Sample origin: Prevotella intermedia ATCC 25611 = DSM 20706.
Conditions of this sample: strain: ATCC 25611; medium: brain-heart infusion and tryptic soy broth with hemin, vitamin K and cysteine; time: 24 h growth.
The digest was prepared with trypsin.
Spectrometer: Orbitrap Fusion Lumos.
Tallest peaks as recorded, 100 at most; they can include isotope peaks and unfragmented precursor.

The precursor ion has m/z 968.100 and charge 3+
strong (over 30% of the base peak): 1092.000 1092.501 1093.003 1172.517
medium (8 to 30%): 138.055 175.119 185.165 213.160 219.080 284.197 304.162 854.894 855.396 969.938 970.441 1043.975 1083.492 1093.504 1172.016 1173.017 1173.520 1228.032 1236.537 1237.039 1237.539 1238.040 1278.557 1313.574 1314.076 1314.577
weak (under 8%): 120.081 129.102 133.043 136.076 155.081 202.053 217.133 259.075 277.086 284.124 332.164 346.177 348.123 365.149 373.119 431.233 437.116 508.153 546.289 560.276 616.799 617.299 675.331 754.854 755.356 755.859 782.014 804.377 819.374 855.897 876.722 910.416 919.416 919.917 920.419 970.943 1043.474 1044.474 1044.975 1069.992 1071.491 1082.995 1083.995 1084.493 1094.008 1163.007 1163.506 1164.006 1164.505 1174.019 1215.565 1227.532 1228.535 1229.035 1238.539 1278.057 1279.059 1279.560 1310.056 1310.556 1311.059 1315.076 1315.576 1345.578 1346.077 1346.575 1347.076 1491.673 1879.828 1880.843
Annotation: 175.119 (y1) | 304.162 (y2) | 546.289 (y4) | 675.331 (y5) | 804.377 (y6) | 616.799 (y10^2) | 754.854 (y12^2) | 819.374 (y13^2) | 854.894 (y14^2) | 919.416 (y15^2) | 969.938 (y16^2) | 1043.474 (y17^2) | 1092.000 (y18^2) | 1172.016 (y19^2) | 1236.537 (y20^2) | 1310.056 (y21^2) | 1345.578 (y22^2) | 213.160 (b2) | 284.197 (b3) | 431.233 (b4) | 560.276 (b5) | 1215.565 (y10-NH3) | 1491.673 (y12-NH3) | 910.416 (y15-H2O^2) | 1082.995 (y18-H2O^2) | 1083.492 (y18-NH3^2) | 1163.007 (y19-H2O^2) | 1163.506 (y19-NH3^2) | 1227.532 (y20-H2O^2) | 1278.057 (y21-CH4SO^2) | 1313.574 (y22-CH4SO^2) | 185.165 (a2) | 219.080 (internal AM(ox)) | 259.075 (internal M(ox)E-H2O) | 277.086 (internal M(ox)E) | 332.164 (internal LAM(ox)) | 346.177 (internal PFT) | 348.123 (internal AM(ox)E) | 437.116 (internal M(ox)EC(cam)) | 508.153 (internal AM(ox)EC(cam)) | 120.081 (immonium F) | 133.043 (immonium C(cam)) | 617.299 (y10^2 iso1) | 755.356 (y12^2 iso1) | 755.859 (y12^2 iso2) | 855.396 (y14^2 iso1) | 855.897 (y14^2 iso2) | 919.917 (y15^2 iso1) | 920.419 (y15^2 iso2) | 970.441 (y16^2 iso1) | 970.943 (y16^2 iso2) | 1043.975 (y17^2 iso1) | 1044.474 (y17^2 iso2) | 1044.975 (y17^2 iso3) | 1083.995 (y18-NH3^2 iso1) | 1084.493 (y18-NH3^2 iso2) | 1092.501 (y18^2 iso1) | 1093.003 (y18^2 iso2) | 1093.504 (y18^2 iso3) | 1164.006 (y19-NH3^2 iso1) | 1164.505 (y19-NH3^2 iso2) | 1172.517 (y19^2 iso1) | 1173.017 (y19^2 iso2) | 1173.520 (y19^2 iso3) | 1228.032 (y20-H2O^2 iso1) | 1228.535 (y20-H2O^2 iso2) | 1229.035 (y20-H2O^2 iso3) | 1237.039 (y20^2 iso1) | 1237.539 (y20^2 iso2) | 1238.040 (y20^2 iso3) | 1278.557 (y21-CH4SO^2 iso1) | 1279.059 (y21-CH4SO^2 iso2) | 1279.560 (y21-CH4SO^2 iso3) | 1310.556 (y21^2 iso1) | 1311.059 (y21^2 iso2) | 1314.076 (y22-CH4SO^2 iso1) | 1314.577 (y22-CH4SO^2 iso2) | 1315.076 (y22-CH4SO^2 iso3) | 1346.077 (y22^2 iso1) | 1346.575 (y22^2 iso2) | 1347.076 (y22^2 iso3)
Likeliest peptide: VLAM(ox)EC(cam)PFTEAEFENTGREELEER (confidence 99%)
Mods: oxidation on M4 and carbamidomethylation on C6; Chemical formula: C122H188N32O46S2; Calculated mass: 2901.2797 Da; Share of listed intensity explained: 93%; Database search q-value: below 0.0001; Source protein: Protein translocase subunit SecA (secA, A0A0T7APW0); Protein positions: 874-897; Measured neutral mass: 2901.278 Da; Residues the ladder does not order: V1-L2, F13-E14, N15-R18, L21-E22